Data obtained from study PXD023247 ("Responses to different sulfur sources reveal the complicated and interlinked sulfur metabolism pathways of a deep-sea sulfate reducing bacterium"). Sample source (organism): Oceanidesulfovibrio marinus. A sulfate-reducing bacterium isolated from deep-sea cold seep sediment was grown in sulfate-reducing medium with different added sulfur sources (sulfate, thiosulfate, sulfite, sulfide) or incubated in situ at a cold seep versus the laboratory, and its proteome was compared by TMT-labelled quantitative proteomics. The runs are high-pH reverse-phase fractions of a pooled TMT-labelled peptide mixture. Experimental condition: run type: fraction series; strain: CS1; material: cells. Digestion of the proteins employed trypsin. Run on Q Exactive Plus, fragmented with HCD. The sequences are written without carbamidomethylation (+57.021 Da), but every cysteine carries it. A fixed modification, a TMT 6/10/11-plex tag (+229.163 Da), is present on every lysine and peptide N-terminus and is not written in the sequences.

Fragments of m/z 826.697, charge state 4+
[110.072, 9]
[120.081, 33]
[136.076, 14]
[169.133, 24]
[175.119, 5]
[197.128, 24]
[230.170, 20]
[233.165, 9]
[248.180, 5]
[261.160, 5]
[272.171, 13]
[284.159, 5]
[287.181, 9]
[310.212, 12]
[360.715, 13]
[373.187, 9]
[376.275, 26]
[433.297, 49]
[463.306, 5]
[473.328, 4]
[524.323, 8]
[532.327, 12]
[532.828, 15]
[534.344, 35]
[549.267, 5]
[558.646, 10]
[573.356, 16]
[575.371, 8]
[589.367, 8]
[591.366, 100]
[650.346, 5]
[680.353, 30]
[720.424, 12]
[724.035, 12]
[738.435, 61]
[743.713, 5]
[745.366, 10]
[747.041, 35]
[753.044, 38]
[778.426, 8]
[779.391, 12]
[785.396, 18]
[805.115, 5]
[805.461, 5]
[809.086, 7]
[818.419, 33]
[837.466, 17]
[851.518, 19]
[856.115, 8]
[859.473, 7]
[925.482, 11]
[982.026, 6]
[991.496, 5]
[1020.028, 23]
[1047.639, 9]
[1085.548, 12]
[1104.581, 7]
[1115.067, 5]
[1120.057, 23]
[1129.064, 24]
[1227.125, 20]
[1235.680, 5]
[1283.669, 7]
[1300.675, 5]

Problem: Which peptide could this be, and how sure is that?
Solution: DREDKPIVFDSYDMSPVLFGTGK (99%)

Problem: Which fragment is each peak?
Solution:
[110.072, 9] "none"
[120.081, 33] "immonium F"
[136.076, 14] "immonium Y"
[169.133, 24] "internal PV-CO"
[175.119, 5] "none"
[197.128, 24] "internal PV"
[230.170, 20] "intact tag"
[233.165, 9] "internal LF-CO"
[248.180, 5] "none"
[261.160, 5] "internal LF"
[272.171, 13] "none"
[284.159, 5] "internal SPV"
[287.181, 9] "y4-H2O++"
[310.212, 12] "internal PIV"
[360.715, 13] "y5-H2O++"
[373.187, 9] "b4++"
[376.275, 26] "y1+"
[433.297, 49] "y2+"
[463.306, 5] "none"
[473.328, 4] "none"
[524.323, 8] "y8++"
[532.327, 12] "none"
[532.828, 15] "none"
[534.344, 35] "y3+"
[549.267, 5] "none"
[558.646, 10] "b10+++"
[573.356, 16] "y4-H2O+"
[575.371, 8] "none"
[589.367, 8] "none"
[591.366, 100] "y4+"
[650.346, 5] "none"
[680.353, 30] "b13+++"
[720.424, 12] "y5-H2O+"
[724.035, 12] "b14+++"
[738.435, 61] "y5+"
[743.713, 5] "none"
[745.366, 10] "b4+"
[747.041, 35] "none"
[753.044, 38] "b15+++"
[778.426, 8] "none"
[779.391, 12] "none"
[785.396, 18] "b16+++"
[805.115, 5] "none"
[805.461, 5] "none"
[809.086, 7] "none"
[818.419, 33] "b17+++"
[837.466, 17] "b10++"
[851.518, 19] "y6+"
[856.115, 8] "b18+++"
[859.473, 7] "none"
[925.482, 11] "none"
[982.026, 6] "none"
[991.496, 5] "none"
[1020.028, 23] "b13++"
[1047.639, 9] "y8+"
[1085.548, 12] "b14++"
[1104.581, 7] "none"
[1115.067, 5] "none"
[1120.057, 23] "b15-H2O++"
[1129.064, 24] "b15++"
[1227.125, 20] "b17++"
[1235.680, 5] "none"
[1283.669, 7] "b18++"
[1300.675, 5] "none"

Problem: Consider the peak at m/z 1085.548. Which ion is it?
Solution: m/z 1085.548 represents b14++, namely the first 14 residues (DREDKPIVFDSYDM), charge 2+.